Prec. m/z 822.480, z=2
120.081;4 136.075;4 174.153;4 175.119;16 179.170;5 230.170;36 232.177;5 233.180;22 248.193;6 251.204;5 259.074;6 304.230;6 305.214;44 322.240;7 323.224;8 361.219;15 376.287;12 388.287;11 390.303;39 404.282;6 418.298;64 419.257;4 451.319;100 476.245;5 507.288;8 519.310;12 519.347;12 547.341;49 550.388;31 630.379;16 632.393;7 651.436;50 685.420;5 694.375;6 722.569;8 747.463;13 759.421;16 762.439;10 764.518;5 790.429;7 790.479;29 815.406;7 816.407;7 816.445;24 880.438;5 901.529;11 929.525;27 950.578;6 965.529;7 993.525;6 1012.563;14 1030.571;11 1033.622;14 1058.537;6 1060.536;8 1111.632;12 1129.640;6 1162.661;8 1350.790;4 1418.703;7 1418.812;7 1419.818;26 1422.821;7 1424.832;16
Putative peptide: [TMTpro]-LEM[Oxidation]EGITVK[TMTpro] 99%
Elemental formula: C60[13C]14H128N12[15N]4O22S; Calculated monoisotopic mass: 1642.9461 Da; Intensity explained: 60%; Bond coverage: 7 of 8; Protein match: Probable ATP-dependent RNA helicase DDX46 (Ddx46, Q62780); Location: 355-363; Protein's organism: Rattus norvegicus; Neutral mass: 1642.945 Da
Peak identities:
451.319 y1
418.298 b1
651.436 y3
547.341 b2
305.214 intact tag
390.303 a1
550.388 y2
790.479 p-CH4SO 2+
929.525 b6-CH4SO
816.445 b5-CH4SO
630.379 b3-CH4SO
759.421 b4-CH4SO
1033.622 y7-CH4SO
519.347 a2
1030.571 b7-CH4SO
1162.661 y8-CH4SO
965.529 a6
993.525 b6
694.375 b3
950.578 y6
1129.640 b8-CH4SO
880.438 b5
764.518 y4

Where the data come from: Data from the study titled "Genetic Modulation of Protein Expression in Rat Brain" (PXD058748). Species: Rattus norvegicus. Conditions of this sample: material: whole brain. Proteolysis was carried out with trypsin. Instrument: Orbitrap Fusion (fragmentation by HCD).